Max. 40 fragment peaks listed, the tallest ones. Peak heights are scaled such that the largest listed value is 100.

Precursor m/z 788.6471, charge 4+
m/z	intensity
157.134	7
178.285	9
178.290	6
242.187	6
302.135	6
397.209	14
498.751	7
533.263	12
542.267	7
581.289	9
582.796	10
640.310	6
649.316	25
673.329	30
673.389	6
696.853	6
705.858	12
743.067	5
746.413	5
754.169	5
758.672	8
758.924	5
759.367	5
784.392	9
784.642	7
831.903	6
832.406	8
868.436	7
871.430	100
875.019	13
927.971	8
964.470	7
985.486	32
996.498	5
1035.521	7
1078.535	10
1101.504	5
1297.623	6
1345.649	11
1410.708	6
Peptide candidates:
1) QMGHTLSLQSVDIPLADPHFWTMQGSVR 90%
Monoisotopic mass: 3150.5379 Da
Intensity explained: 77%
Bond coverage: 8 of 27
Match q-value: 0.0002
Observed mass: 3150.559 Da
Order not shown by the fragments: Q1-L8, P14-D17, P18-F20, W21-R28
Interpreted peaks: 964.470 is y8+, 1345.649 is y11+, 673.329 is y11++, 871.430 is y15++, 581.289 is y15+++, 927.971 is y16++, 985.486 is y17++, 1078.535 is y19++, 868.436 is b8+, 996.498 is b9+, 498.751 is b9++, 542.267 is b10++, 1297.623 is b12+, 649.316 is b12++, 1410.708 is b13+, 705.858 is b13++, 533.263 is b10-H2O++, 582.796 is b11-H2O++, 640.310 is b12-H2O++, 696.853 is b13-H2O++, 784.392 is parent-NH3++++, 302.135 is internal-SVD, 397.209 is internal-PLAD, 784.642 is parent-NH3++++ isotope

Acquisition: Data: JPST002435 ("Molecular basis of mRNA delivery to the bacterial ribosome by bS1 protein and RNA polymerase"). The analysed material came from Escherichia coli. The protein sample was treated with trypsin for digestion. Spectra were recorded on Orbitrap Fusion Lumos using HCD fragmentation.